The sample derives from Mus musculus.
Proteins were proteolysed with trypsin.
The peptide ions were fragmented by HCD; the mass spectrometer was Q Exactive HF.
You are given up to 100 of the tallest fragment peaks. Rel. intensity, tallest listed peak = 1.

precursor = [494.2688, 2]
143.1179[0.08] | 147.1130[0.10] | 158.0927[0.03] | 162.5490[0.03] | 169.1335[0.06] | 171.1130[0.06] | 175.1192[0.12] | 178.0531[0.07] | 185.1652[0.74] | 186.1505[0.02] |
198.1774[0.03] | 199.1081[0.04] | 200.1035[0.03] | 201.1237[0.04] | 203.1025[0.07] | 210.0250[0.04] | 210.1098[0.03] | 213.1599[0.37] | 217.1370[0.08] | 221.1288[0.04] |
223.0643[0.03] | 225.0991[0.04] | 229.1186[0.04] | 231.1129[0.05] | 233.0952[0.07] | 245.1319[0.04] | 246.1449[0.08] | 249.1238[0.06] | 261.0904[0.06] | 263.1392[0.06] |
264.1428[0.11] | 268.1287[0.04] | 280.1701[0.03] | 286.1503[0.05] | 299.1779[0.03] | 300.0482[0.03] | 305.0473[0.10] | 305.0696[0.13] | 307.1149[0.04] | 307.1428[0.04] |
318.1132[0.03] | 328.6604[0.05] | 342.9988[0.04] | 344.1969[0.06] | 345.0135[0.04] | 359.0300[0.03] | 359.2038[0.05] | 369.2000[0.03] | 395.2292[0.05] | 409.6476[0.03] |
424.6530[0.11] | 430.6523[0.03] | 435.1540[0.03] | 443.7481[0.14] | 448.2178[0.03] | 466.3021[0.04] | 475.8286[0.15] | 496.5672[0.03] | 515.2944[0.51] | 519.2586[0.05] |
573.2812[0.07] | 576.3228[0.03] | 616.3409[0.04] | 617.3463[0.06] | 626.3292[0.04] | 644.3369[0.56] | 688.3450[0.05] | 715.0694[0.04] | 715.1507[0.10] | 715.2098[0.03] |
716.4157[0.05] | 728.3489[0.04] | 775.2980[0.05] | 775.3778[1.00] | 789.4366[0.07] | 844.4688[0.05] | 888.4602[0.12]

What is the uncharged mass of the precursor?
First m/z − 1.00728, then × 2: 986.523 Da.

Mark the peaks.
203.10 (y(2) +PS), 359.20 (y(3) +R), 515.29 (y(5) +GV), 644.34 (y(6) +E), 775.38 (y(7) +M), 888.46 (y(8) +L), 213.16 (b(2) +VL), 344.20 (b(3) +M), 221.13 (y(4)-17^2), 626.33 (y(6)-18), 185.17 (a(2)), 217.14 (int. LM-28), 233.10 (int. ME-28), 245.13 (int. LM), 261.09 (int. ME), 318.11 (int. MEG)

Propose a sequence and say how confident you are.
VLMEGVRPS
Confidence in the match: 99%

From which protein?
Complement C3 (C3, P01027), residues 307 to 315.